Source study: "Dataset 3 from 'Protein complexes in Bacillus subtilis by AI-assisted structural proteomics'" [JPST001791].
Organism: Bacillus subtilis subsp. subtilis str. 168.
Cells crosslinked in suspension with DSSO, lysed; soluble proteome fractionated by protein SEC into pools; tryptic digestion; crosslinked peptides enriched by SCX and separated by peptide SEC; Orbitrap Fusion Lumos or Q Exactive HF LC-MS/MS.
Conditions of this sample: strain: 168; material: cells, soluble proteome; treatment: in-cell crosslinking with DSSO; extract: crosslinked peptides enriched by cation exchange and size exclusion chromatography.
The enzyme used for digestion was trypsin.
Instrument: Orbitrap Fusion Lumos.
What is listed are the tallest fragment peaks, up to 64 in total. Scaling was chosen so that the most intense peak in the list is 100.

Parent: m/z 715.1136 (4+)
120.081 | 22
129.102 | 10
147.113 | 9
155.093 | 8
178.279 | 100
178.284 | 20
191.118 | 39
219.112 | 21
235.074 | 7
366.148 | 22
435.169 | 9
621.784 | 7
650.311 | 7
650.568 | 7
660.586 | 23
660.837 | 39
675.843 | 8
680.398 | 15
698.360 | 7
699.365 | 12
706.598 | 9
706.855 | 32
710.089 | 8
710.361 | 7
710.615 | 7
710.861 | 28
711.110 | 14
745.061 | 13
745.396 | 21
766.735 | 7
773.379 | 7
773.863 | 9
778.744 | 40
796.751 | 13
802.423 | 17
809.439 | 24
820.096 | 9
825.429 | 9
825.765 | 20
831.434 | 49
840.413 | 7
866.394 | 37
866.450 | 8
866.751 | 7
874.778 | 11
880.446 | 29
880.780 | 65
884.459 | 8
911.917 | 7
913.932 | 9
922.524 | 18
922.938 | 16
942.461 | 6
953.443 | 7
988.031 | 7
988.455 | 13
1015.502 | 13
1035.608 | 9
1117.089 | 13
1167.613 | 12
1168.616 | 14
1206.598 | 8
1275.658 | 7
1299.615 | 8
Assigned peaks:
147.113: y1 +K
680.398: y5
809.439: y6 +E
922.524: y7 +L
1035.608: y8 +L
1117.089: y20++
745.061: y20+++
1167.613: y21++ +T
778.744: y21+++
802.423: y22+++ +A
831.434: y23+++ +S
880.446: y24+++ +M(+15.99)
660.586: y24++++
219.112: b2 +AF
366.148: b3 +M(+15.99)
911.917: b18++
129.102: y1-H2O
435.169: b4-H2O
191.118: a2
710.615: prec-H2O++++
710.861: prec-NH3++++
120.081: Imm-F
660.837: y24++++ iso1
711.110: prec-NH3++++ iso1
745.396: y20+++ iso1
880.780: y24+++ iso1
Assignment: AFM(+15.99)SATGTTLTHGLTNSDLLEYEIKK (90%)
Modifications: oxidation on M3 | Monoisotopic mass: 2856.4215 Da | Mass error: +1.3 ppm | Share of listed intensity explained: 54% | Bond coverage: 10 of 25 | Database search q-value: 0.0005 | Protein: HTH-type transcriptional regulator IolR (iolR, P46337) | Residues: 167-192 | Neutral mass: 2856.425 Da | Residues whose order the peaks leave open: A1-F2, G7-D18, Y22-K25